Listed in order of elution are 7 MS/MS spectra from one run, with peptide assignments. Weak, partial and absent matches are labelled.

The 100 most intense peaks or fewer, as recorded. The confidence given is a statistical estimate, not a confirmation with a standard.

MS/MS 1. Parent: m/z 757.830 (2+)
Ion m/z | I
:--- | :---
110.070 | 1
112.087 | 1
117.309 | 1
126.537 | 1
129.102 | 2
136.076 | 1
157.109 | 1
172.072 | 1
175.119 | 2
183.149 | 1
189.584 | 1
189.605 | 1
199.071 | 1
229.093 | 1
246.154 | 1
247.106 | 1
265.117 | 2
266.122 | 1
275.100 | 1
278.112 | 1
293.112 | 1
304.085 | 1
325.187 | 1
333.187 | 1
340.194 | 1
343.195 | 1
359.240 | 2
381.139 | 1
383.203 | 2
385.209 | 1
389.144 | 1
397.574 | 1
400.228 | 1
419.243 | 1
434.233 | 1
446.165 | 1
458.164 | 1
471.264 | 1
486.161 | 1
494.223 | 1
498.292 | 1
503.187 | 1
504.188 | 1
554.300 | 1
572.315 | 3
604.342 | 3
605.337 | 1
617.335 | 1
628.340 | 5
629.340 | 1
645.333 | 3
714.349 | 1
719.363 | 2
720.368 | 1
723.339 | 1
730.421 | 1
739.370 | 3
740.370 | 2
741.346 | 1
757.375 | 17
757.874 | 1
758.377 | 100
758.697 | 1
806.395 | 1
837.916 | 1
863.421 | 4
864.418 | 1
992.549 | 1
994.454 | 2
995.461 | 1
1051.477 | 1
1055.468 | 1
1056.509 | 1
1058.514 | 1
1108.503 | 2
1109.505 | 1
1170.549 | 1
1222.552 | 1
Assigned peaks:
imm. R-NH3 112.087
imm. Y 136.076
y(1)-H2O 157.109
y(1) 175.119
internal NGG 229.093
y(2) 246.154
a(2) 265.117
a(2) iso1 266.122
b(2)-H2O 275.100
b(2) 293.112
y(3) 333.187
b(3)-H2O 389.144
y(4) 434.233
b(4)-H2O 446.165
b(5)-H2O 503.187
b(5)-H2O iso1 504.188
y(6) 604.342
y(7) 719.363
y(7) iso1 720.368
y(8) 806.395
y(9) 863.421
y(9) iso1 864.418
y(10) 994.454
y(10) iso1 995.461
y(11) 1051.477
y(12) 1108.503
y(12) iso1 1109.505
y(13) 1222.552
Possible peptides:
1. EYNGGMGSN(deam)GLTSAR (99%)
Chemical formula: C60H95N19O25S
Cleavages seen: 12 of 14
Precursor neutral mass: 1513.645 Da

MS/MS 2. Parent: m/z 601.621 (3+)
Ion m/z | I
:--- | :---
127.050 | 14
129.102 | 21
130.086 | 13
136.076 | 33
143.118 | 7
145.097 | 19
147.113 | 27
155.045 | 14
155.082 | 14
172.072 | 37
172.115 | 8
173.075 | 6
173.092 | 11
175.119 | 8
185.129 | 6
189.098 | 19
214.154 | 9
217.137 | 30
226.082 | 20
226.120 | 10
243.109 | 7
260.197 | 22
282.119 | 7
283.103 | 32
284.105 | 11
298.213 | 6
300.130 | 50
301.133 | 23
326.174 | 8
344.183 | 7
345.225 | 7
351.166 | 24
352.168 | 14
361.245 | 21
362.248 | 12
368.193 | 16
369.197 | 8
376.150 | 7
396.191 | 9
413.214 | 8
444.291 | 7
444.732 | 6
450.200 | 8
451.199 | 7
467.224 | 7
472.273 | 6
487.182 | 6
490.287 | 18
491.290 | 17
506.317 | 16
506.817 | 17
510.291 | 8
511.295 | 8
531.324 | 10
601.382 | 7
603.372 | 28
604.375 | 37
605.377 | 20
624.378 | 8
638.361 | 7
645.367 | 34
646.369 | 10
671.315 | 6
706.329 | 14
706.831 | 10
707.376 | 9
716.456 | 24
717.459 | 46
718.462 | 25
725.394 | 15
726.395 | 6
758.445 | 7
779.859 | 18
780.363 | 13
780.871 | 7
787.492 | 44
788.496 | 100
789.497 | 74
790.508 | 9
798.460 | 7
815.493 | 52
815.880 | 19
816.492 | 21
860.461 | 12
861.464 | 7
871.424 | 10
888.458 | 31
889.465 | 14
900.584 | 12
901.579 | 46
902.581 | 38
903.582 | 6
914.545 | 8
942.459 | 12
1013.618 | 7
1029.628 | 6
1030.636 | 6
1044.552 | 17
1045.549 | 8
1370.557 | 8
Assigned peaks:
y(1)-H2O 129.102
y(1)-NH3 130.086
a(2) 145.097
y(1) 147.113
b(2)-H2O 155.082
b(2) 173.092
b(3)-H2O 226.120
y(2) 260.197
y(11) 2+ 706.329
y(11) 2+ iso1 706.831
y(12) 2+ 779.859
y(12) 2+ iso1 780.363
y(12) 2+ iso2 780.871
Possible peptides:
1. ATAFTEDRDFMQEIK as its M+1 isotope (85%)
Chemical formula: C78H120N20O27S
Cleavages seen: 5 of 14
Precursor neutral mass: 1801.841 Da (M+1 peak)

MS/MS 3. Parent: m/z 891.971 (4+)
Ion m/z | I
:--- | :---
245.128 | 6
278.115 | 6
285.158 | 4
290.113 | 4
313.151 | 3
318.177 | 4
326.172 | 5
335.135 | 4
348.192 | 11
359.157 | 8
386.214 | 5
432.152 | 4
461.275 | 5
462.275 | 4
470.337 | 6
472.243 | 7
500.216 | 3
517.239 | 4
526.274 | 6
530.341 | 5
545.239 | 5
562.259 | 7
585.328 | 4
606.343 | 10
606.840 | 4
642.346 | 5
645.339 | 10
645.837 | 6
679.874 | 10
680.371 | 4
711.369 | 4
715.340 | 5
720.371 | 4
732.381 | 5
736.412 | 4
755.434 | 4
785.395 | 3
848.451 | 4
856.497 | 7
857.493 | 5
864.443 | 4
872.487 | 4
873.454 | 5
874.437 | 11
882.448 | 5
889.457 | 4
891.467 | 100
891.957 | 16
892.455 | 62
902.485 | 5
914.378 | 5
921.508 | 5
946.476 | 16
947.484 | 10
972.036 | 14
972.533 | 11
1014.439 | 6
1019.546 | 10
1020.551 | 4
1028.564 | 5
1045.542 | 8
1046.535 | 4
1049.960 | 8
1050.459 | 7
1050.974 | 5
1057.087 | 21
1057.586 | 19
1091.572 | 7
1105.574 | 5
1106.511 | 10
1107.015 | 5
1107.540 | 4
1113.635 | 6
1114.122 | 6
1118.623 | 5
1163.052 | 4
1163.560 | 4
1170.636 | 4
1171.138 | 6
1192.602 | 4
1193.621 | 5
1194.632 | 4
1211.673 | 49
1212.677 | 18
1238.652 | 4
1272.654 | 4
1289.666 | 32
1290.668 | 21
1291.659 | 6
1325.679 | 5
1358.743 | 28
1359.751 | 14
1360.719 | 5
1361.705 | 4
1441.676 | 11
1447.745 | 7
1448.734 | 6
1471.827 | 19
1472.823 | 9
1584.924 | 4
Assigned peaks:
y(3) 318.177
b(3)-H2O 326.172
internal TEQ 359.157
b(4) 472.243
y(5) 526.274
y(12) 2+ 645.339
y(12) 2+ iso1 645.837
b(7)-H2O 711.369
y(7)-NH3 785.395
b(9)-NH3 882.448
y(8) 889.457
precursor 4+ 891.467
y(9) 946.476
y(9) iso1 947.484
y(10) 1045.542
y(11) 1192.602
y(12)-NH3 1272.654
y(12) 1289.666
y(12) iso1 1290.668
y(13) 1360.719
y(14) 1447.745
Possible peptides:
1. LTEQTGVIGEKIEIGGFETLSAPFVGSYIHAGNK as its M+2 isotope (90%)
Chemical formula: C161H252N40O51
Cleavages seen: 10 of 33
Precursor neutral mass: 3563.855 Da (M+2 peak)

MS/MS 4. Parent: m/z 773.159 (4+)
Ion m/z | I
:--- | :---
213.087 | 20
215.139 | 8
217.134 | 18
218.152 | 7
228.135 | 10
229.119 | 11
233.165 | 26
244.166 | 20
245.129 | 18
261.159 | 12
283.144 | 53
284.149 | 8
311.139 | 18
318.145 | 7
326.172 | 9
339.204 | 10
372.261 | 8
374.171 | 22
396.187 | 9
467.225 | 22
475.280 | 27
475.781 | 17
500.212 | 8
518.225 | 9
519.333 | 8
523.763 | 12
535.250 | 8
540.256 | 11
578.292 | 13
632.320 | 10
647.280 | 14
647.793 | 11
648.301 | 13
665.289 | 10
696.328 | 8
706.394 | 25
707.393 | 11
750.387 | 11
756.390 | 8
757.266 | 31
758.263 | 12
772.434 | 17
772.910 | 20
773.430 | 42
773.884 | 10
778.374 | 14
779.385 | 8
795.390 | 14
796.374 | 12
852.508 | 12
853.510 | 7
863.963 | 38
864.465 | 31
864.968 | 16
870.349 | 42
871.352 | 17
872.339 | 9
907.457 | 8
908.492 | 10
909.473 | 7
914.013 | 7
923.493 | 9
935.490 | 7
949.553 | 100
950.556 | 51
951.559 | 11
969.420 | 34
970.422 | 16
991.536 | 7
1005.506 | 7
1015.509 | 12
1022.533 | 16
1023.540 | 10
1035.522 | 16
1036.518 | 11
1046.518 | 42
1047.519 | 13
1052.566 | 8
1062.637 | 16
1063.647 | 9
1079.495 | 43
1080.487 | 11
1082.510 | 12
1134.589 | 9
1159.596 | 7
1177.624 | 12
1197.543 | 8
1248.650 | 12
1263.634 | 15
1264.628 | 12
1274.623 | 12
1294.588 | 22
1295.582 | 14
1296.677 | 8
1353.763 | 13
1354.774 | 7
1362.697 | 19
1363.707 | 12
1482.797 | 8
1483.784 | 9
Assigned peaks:
y(2) 244.166
a(2) 283.144
a(2) iso1 284.149
b(2) 311.139
internal PGY 318.145
internal EVP 326.172
internal PIQ 339.204
y(3) 372.261
internal PFE 374.171
y(8) 2+ 475.280
y(8) 2+ iso1 475.781
internal PFEGS 518.225
y(4) 519.333
b(10) 2+ 632.320
internal PGYLFK 706.394
internal PGYLFK iso1 707.393
precursor 4+ 772.910
b(13)-NH3 2+ 795.390
y(7) 852.508
y(7) iso1 853.510
y(15) 2+ 863.963
y(15) 2+ iso1 864.465
y(15) 2+ iso2 864.968
b(7) 907.457
y(8) 949.553
y(8) iso1 950.556
y(8) iso2 951.559
b(8) 1035.522
b(8) iso1 1036.518
y(9) 1062.637
y(9) iso1 1063.647
b(9) 1134.589
b(10) 1263.634
b(10) iso1 1264.628
y(12) 1353.763
y(12) iso1 1354.774
b(11) 1362.697
b(11) iso1 1363.707
y(13) 1482.797
Possible peptides:
1. YFEEKPIQVEVPFEGSFLPGYLFKPK as its M+1 isotope (99%)
Chemical formula: C152H218N30O39
Cleavages seen: 14 of 25
Precursor neutral mass: 3088.607 Da (M+1 peak)

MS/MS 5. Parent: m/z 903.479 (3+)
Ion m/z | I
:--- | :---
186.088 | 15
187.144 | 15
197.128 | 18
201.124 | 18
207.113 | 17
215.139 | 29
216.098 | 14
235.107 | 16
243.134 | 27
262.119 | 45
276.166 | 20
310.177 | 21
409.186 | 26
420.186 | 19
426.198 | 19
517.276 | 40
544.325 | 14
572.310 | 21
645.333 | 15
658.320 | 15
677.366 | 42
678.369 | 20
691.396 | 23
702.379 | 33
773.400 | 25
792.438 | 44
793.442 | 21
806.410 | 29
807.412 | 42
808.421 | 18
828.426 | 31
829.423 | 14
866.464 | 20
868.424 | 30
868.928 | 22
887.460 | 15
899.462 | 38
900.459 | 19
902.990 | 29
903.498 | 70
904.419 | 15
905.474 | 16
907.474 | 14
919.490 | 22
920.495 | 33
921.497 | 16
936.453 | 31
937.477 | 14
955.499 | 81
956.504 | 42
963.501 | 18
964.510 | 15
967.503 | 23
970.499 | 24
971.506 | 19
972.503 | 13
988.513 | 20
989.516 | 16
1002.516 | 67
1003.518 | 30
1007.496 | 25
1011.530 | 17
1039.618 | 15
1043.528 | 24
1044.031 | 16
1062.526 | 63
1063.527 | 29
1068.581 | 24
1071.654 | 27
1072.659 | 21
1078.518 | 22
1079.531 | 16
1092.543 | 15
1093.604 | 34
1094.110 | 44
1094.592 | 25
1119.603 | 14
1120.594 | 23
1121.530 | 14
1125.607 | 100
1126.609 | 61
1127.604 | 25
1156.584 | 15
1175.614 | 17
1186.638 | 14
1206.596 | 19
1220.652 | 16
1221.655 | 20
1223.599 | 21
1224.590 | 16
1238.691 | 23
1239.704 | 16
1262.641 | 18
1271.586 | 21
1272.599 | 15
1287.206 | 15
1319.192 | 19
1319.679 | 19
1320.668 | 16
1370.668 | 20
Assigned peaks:
y(5) 544.325
y(6) 691.396
y(7) 792.438
y(7) iso1 793.442
y(8) 955.499
y(8) iso1 956.504
b(10) 1011.530
y(9) 1068.581
y(10) 1125.607
y(10) iso1 1126.609
y(10) iso2 1127.604
y(11)-NH3 1221.655
y(11) 1238.691
y(11) iso1 1239.704
Possible peptides:
1. VKGIGPQMEATLNEIGIYTFAQVAR as its M+2 isotope (55%)
2. VKGIGPQMEATLN(deam)EIGIYTFAQVAR as its M+1 isotope (35%)
The extra dalton could be deamidation or an isotope peak.
Precursor neutral mass: 2707.415 Da (M+2 peak)

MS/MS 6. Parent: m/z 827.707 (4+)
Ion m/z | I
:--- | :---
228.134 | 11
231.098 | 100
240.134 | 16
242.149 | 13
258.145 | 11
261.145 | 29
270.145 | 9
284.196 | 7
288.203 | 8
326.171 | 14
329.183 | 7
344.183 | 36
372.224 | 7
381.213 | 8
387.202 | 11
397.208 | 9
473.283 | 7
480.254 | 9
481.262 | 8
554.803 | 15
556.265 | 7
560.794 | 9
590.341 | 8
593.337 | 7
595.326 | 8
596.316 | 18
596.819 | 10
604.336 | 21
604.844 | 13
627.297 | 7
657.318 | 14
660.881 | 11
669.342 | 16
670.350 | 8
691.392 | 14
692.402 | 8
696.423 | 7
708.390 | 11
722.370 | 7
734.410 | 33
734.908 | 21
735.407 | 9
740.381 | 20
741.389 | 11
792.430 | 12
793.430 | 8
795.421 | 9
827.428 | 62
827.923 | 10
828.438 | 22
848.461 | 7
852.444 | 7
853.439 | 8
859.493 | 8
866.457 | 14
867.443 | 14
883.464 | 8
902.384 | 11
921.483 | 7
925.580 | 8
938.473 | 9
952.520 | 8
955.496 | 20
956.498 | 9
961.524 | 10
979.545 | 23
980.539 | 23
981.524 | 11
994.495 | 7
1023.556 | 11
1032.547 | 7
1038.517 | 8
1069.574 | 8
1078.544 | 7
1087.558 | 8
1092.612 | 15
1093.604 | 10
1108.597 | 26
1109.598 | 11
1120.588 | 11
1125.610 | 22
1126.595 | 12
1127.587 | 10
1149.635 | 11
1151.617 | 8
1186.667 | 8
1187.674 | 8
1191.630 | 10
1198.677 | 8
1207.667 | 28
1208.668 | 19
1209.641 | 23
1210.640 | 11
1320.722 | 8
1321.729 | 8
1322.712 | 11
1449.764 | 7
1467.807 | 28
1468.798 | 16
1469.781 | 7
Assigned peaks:
b(2) 231.098
internal GIS-H2O 240.134
internal GIS 258.145
y(2) 261.145
internal APT 270.145
internal LLG 284.196
b(3)-H2O 326.171
b(3) 344.183
internal PDIA 397.208
b(5) 556.265
b(6) 669.342
b(6) iso1 670.350
y(6)-H2O 696.423
b(7)-H2O 722.370
y(14) 2+ 734.410
y(14) 2+ iso1 734.908
y(14) 2+ iso2 735.407
b(7) 740.381
b(7) iso1 741.389
b(9) 938.473
b(11)-H2O 1120.588
b(12)-H2O 1191.630
b(12) 1209.641
b(12) iso1 1210.640
b(13) 1322.712
y(14) 1467.807
y(14) iso1 1468.798
Possible peptides:
1. TEIPDIAPTISALLGISFPN(deam)GTTGKPIIQVLE as its M+1 isotope (85%)
Chemical formula: C151H248N34O48
Cleavages seen: 10 of 31
Precursor neutral mass: 3306.799 Da (M+1 peak)

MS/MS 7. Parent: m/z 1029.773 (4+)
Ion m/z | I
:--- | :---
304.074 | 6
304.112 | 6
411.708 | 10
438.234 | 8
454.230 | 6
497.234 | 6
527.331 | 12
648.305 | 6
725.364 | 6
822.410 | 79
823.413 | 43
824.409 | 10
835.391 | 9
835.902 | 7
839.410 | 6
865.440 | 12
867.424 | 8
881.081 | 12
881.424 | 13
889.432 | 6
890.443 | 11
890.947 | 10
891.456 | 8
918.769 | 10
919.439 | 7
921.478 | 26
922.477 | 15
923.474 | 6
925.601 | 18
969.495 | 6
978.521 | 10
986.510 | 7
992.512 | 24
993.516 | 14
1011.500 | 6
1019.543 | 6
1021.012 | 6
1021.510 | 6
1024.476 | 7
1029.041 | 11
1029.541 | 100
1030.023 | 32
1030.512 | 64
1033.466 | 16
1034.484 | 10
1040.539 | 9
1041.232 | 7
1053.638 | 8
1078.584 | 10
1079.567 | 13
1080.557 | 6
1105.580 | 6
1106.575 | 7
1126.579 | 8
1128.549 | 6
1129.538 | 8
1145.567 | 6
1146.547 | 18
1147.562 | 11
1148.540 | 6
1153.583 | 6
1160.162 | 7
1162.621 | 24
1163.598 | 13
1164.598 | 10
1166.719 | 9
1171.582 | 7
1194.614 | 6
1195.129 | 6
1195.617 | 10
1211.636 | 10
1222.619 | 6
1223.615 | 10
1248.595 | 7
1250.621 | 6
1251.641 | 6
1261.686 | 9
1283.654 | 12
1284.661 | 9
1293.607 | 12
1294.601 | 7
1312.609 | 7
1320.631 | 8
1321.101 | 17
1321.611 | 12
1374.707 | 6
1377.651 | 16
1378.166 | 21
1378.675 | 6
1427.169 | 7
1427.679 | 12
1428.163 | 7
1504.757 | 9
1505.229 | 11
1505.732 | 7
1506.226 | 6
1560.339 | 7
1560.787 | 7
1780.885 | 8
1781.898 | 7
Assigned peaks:
y(8) 2+ 411.708
y(7) 725.364
y(8) 822.410
y(8) iso1 823.413
y(8) iso2 824.409
b(24) 3+ 881.081
b(25) 3+ 918.769
y(9) 921.478
y(9) iso1 922.477
y(9) iso2 923.474
y(10) 992.512
y(10) iso1 993.516
y(11) 1105.580
y(11) iso1 1106.575
y(12) 1162.621
y(23) 2+ 1163.598
y(13) 1261.686
y(25)-NH3 2+ 1283.654
b(24)-NH3 2+ 1312.609
b(24) 2+ 1321.101
b(24) 2+ iso1 1321.611
b(25) 2+ 1377.651
b(26) 2+ 1427.169
b(26) 2+ iso1 1427.679
b(28) 2+ 1505.229
b(28) 2+ iso1 1505.732
b(28) 2+ iso2 1506.226
Possible peptides:
1. FGMEFGELNAVAQHKEFGVFN(deam)SAELVVGIAVPGAASYTR as its M+2 isotope (45%)
2. FGMEFGELN(deam)AVAQHKEFGVFNSAELVVGIAVPGAASYTR as its M+2 isotope (30%)
3. FGMEFGELNAVAQ(deam)HKEFGVFNSAELVVGIAVPGAASYTR as its M+2 isotope (5%)
4. FGMEFGELNAVAQHKEFGVFNSAELVVGIAVPGAASYTR as its M+3 isotope (5%)
The extra dalton could be deamidation or an isotope peak.
Precursor neutral mass: 4115.063 Da (M+2 peak)

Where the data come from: Species: Maribacter sp. MAR_2009_72. Conditions of this sample: strain: MAR_2009_72 (DSM 29384); material: cells; medium: HaHa_100V with 0.3 g/L casamino acids; treatment: galactose; dose: 2 g/L; time: harvest at OD600 0.25. Proteins were subjected to digestion with trypsin. Instrument and fragmentation method: Q Exactive HF, HCD.